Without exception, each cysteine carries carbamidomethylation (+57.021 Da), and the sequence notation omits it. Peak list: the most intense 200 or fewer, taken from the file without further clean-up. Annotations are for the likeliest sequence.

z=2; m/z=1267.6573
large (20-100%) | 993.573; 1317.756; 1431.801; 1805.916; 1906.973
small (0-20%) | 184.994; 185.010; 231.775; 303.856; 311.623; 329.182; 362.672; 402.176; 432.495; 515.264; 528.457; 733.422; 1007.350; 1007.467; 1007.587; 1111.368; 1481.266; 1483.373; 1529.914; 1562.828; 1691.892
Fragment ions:
  329.18 internal-SQL
  402.18 b3
  515.26 b4
  733.42 y7
  993.57 y9
  1317.76 y12
  1431.80 y13
  1562.83 y14
  1691.89 y15
  1805.92 y16
  1906.97 y17
Candidates:
- WSQLITNEMNPQVLFTALATTR (confidence 0.90)
Modified residues: none; Share of listed intensity explained: 70%; Bonds covered: 10 of 21; Species: Saccharomyces cerevisiae; Precursor neutral mass: 2533.300 Da

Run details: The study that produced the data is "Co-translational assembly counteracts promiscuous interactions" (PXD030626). Organism(s): Saccharomyces cerevisiae. The sample: material: affinity pull-down eluate. The peptides result from digestion with trypsin. Instrument used: Orbitrap Fusion Lumos. Where isotope peaks gave a fragment's charge, it was converted to its singly charged m/z.